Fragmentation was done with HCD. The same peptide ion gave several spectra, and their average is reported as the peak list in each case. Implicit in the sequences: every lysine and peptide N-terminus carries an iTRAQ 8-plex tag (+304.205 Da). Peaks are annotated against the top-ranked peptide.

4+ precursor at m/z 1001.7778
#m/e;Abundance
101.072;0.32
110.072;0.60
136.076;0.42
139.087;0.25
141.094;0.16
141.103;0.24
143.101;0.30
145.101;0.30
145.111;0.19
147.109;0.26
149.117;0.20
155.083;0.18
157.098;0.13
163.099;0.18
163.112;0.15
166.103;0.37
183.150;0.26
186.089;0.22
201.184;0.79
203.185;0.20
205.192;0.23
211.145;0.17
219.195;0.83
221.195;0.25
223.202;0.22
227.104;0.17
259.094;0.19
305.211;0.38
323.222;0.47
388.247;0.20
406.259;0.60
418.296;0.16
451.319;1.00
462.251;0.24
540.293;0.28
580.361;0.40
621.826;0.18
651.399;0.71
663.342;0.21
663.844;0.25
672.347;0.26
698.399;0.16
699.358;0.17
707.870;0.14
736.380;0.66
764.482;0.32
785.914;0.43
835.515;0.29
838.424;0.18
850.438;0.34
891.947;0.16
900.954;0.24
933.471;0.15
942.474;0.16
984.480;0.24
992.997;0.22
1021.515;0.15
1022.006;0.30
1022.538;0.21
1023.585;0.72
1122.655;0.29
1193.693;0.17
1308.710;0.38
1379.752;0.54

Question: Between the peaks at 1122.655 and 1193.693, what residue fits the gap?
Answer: The residue matching the gap of 71.038 is alanine (A), residue mass 71.037.

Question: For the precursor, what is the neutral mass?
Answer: 4003.082 Da, found by subtracting 1.00728 from the m/z and multiplying the difference by 4.

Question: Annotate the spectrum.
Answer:
y1 451.32
y2 580.36
y3 651.40
y4 764.48
y5 835.52
y7 1023.59
y8 1122.66
y9 1193.69
y10 1308.71
y11 1379.75
b1 406.26
b6++ 462.25
b8++ 540.29
b9++ 621.83
b10++ 672.35
b11++ 707.87
b12++ 736.38
b13++ 785.91
b14++ 850.44
b15++ 900.95
b10-H2O++ 663.34
b15-H2O++ 891.95
b16-H2O++ 942.47
b17-H2O++ 993.00
b18-H2O++ 1021.52
internal PG 155.08
internal VG 157.10
internal PL-CO 183.15
internal GQ 186.09
internal PL 211.15
internal PE 227.10
immonium Q 101.07
immonium H 110.07
immonium Y 136.08
intact tag 305.21
b10-H2O++ iso1 663.84
b18-H2O++ iso1 1022.01

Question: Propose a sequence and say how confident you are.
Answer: TPGHPEVGYTAGVETTTGPLGQGIAN(deam)AVGMAIAEK [99%]